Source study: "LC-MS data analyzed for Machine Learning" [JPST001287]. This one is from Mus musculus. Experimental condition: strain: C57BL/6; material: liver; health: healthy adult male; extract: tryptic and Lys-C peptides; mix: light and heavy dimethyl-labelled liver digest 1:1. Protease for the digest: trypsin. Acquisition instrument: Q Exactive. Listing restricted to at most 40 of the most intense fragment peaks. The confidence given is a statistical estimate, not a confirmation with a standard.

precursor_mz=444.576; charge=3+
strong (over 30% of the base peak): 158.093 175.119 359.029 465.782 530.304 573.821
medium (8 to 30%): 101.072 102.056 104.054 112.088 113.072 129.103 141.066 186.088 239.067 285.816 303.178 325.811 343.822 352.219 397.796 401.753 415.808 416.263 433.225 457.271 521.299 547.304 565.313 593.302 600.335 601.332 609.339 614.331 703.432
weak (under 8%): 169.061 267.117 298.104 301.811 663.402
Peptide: NASEQVK[+28.0313]MLQR [90%]
PTMs: dimethylation on K7 | Calculated mass: 1330.7027 Da | Share of listed intensity explained: 64% | Backbone bonds with an ion: 10 of 10 | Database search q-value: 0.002 | From protein: Ketohexokinase (Khk, P97328) | Taxon: Mus musculus | Observed mass: 1330.706 Da | Order not shown by the fragments: none
Ion assignments:
| m/z | ion |
|---|---|
| 573.821 | y9^2 |
| 158.093 | a2 |
| 530.304 | y8^2 |
| 175.119 | y1 |
| 465.782 | y7^2 |
| 401.753 | y6^2 |
| 609.339 | y10^2 |
| 352.219 | y5^2 |
| 457.271 | y7-NH3^2 |
| 547.304 | y4 |
| 521.299 | y8-H2O^2 |
| 186.088 | b2 |
| 416.263 | y3 |
| 703.432 | y5 |
| 101.072 | immonium Q |
| 112.088 | immonium R-NH3 |
| 104.054 | immonium M |
| 102.056 | immonium E |
| 303.178 | y2 |
| 600.335 | y10-H2O^2 |
| 169.061 | b2-NH3 |